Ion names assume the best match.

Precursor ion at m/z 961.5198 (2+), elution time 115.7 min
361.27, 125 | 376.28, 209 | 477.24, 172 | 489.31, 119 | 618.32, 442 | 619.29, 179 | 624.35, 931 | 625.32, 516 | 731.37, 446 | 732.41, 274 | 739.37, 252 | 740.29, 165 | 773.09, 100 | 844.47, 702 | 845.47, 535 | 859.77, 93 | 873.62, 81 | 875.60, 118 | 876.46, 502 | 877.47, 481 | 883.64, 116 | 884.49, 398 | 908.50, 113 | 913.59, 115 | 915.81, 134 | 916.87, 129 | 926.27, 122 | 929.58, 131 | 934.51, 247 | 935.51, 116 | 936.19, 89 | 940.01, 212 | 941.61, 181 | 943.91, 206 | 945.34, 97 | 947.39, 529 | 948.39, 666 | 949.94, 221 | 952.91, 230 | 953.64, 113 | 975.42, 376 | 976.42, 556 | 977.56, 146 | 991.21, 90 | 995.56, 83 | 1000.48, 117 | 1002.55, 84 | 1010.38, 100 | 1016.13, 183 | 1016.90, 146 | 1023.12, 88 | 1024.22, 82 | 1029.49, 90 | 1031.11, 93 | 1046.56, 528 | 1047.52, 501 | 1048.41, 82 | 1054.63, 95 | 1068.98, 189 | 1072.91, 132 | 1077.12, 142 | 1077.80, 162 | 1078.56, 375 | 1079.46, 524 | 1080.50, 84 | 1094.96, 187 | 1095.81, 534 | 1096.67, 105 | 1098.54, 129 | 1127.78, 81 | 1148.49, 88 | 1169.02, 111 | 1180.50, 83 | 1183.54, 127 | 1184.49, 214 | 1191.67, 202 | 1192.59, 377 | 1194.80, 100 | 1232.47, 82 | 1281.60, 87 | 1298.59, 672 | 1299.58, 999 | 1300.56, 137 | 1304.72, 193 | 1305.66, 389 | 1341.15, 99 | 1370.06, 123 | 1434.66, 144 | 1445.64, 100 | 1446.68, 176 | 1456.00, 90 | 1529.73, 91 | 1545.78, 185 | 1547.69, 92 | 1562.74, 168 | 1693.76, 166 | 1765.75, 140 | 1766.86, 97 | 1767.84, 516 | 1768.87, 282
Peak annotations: 376.28 y1 +K(+229.16), 477.24 y2 +T, 624.35 y3 +F, 739.37 y4 +D, 876.46 y5 +H, 947.39 y6 +A, 1078.56 y7 +M, 1191.67 y8 +L, 1304.72 y9 +L, 361.27 b1 +(+229.16)-M, 489.31 b2 +Q, 618.32 b3 +E, 731.37 b4 +L, 844.47 b5 +L, 975.42 b6 +M, 1046.56 b7 +A, 1183.54 b8 +H, 1298.59 b9 +D, 1445.64 b10 +F, 1029.49 b7-NH3, 1281.60 b9-NH3, 1529.73 b11-NH3, 619.29 b3 isotope, 732.41 b4 isotope
Proposed peptide: (+229.16)-MQELLMAHDFTK(+229.16), 99%
Modifications: a TMT 6/10/11-plex tag on the N-terminus and a TMT 6/10/11-plex tag on K12 | Molecular formula: C80[13C]8H142N18[15N]2O23S2 | Precursor mass error: +2.2 ppm | Species: Homo sapiens | Measured neutral mass: 1921.025 Da | Stretches of unproven order: none

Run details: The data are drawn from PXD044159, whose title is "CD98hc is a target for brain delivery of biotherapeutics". Sample origin: Homo sapiens. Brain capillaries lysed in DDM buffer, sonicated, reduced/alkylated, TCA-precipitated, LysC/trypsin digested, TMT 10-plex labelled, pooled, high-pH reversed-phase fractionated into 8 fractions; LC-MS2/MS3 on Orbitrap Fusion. Digested with trypsin. Spectra were acquired by CID fragmentation; the instrument was Orbitrap Fusion. Fragment masses are of low resolution, good to about 0.5 m/z.